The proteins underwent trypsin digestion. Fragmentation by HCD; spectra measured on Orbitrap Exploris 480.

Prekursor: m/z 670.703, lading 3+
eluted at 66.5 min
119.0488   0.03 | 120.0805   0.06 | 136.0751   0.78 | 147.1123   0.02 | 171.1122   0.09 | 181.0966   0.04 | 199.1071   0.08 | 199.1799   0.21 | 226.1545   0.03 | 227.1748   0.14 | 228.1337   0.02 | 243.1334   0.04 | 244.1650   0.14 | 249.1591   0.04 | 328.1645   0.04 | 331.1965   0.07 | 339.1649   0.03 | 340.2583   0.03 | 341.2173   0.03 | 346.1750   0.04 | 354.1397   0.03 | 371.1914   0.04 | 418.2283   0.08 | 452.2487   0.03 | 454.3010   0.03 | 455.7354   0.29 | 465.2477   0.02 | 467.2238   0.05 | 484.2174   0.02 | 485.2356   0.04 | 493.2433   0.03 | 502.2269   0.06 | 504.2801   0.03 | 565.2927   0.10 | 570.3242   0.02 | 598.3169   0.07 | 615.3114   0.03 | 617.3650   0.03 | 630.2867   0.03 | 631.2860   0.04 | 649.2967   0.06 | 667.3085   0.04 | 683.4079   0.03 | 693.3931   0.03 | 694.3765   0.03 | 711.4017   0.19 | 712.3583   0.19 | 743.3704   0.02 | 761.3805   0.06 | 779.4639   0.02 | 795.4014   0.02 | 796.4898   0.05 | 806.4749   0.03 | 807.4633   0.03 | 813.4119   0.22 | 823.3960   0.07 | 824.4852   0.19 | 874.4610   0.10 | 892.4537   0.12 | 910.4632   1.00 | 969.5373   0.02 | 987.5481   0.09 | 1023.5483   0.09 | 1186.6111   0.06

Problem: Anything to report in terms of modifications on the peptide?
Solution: Negative.

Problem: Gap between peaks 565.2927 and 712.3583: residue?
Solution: Gap of 147.0656 observed, consistent with residue mass 147.0684 for phenylalanine (F).

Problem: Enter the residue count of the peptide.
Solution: Number of residues: 18.

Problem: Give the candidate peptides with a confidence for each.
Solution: LIIEQGGLYLPTFFSSPK (99%)

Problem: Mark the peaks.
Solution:
- 147.11: y1
- 244.17: y2
- 331.20: y3
- 418.23: y4
- 565.29: y5
- 712.36: y6
- 813.41: y7
- 910.46: y8
- 455.74: y8^2+
- 1023.55: y9
- 1186.61: y10
- 227.17: b2
- 340.26: b3
- 711.40: b7
- 824.49: b8
- 987.55: b9
- 226.15: y2-H2O
- 795.40: y7-H2O
- 693.39: b7-H2O
- 694.38: b7-NH3
- 806.47: b8-H2O
- 807.46: b8-NH3
- 969.54: b9-H2O
- 199.18: a2
- 683.41: a7
- 796.49: a8
- 171.11: internal-GL
- 181.10: internal-PT-H2O
- 199.11: internal-PT
- 228.13: internal-GGL
- 243.13: internal-IE
- 328.16: internal-PTF-H2O
- 346.18: internal-PTF
- 371.19: internal-IEQ
- 493.24: internal-PTFF
- 667.31: internal-PTFFSS
- 120.08: Imm-F
- 136.08: Imm-Y

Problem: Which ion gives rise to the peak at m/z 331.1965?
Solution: The peak at m/z 331.1965 belongs to y3, i.e. the last 3 residues (SPK), charge 1+.

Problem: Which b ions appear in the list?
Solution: b2, b3, b7, b8 and b9.

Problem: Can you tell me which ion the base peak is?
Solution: m/z 910.4632 represents y8, namely the last 8 residues (PTFFSSPK), charge 1+.

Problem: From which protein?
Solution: 11S globulin (Q9AXL9, Brassica napus), residues 78 to 95 (not unique: other genes encoding it, 2).